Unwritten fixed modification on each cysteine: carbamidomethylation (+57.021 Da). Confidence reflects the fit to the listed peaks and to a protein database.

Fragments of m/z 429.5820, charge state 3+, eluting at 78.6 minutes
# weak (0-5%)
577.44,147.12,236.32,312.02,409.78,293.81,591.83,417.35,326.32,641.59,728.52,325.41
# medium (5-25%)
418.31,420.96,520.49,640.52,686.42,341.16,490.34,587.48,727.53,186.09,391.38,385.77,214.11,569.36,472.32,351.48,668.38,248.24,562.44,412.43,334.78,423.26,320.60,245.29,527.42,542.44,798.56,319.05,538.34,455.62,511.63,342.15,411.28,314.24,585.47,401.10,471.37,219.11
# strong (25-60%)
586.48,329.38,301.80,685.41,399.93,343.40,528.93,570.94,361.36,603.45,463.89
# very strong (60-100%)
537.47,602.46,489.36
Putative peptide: NVKDEVLQLTK, 0.99
Calculated monoisotopic mass: 1285.7242 Da | Intensity explained: 68% | Cleavages seen: 7 of 10 | Order taken from the database: N1-V2, K3-E5
Peak annotations: y1 147.12 | b2 214.11 | y4++ 245.29 | y2 248.24 | b5++ 293.81 | y5++ 301.80 | a3 314.24 | b6++ 343.40 | y6++ 351.48 | y3 361.36 | b7++ 399.93 | b8++ 463.89 | y4-H2O 471.37 | y4-NH3 472.32 | y4 489.36 | y4 iso1 490.34 | b9++ 520.49 | y9++ 537.47 | b5-NH3 569.36 | b10++ 570.94 | y5-NH3 585.47 | b5 586.48 | b5 iso1 587.48 | y5 602.46 | y5 iso1 603.45 | b6 685.41 | b6 iso1 686.42 | b7 798.56

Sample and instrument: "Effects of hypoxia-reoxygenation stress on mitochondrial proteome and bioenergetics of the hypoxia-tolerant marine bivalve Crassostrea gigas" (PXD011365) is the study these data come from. The sample originates from Magallana gigas. The sample: material: gill mitochondria; extract: phosphoprotein-enriched mitochondrial proteins. The enzyme used for digestion was trypsin. Fragmented using CID. Fragment m/z values are accurate only to about 0.5.